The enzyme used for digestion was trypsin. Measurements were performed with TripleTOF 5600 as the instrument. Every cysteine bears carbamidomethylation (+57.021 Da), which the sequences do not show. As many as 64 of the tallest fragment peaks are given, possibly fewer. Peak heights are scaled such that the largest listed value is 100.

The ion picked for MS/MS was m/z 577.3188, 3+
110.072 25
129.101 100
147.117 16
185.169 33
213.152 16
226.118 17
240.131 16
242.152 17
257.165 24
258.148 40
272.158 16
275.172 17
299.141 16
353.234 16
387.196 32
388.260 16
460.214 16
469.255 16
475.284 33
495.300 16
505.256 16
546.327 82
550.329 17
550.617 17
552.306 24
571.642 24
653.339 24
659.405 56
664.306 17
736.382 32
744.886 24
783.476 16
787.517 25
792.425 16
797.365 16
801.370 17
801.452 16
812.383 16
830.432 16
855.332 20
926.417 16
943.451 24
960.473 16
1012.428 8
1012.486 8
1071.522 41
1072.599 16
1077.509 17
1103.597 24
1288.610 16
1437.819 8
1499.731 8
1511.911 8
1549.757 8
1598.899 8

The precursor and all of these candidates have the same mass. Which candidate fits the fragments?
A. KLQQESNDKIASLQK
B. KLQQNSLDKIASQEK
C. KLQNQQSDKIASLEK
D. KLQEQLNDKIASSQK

A. Per candidate, the matched b and y ions number 12 for A, 2 for B, 2 for C and 5 for D.

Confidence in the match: 99%
Peak annotations:
y1-18 129.101
y5 546.327
y6 659.405
b9 1071.522
y2-17 258.148
y4 475.284
y13-17^2+ 736.382
y7 787.517
y10^2+ 552.306
precursor-17^3+ 571.642
y13^2+ 744.886
b8 943.451
y10 1103.597
LQ internal 242.152
y2 275.172
y3 388.260
b14^2+ 792.425
b8-17 926.417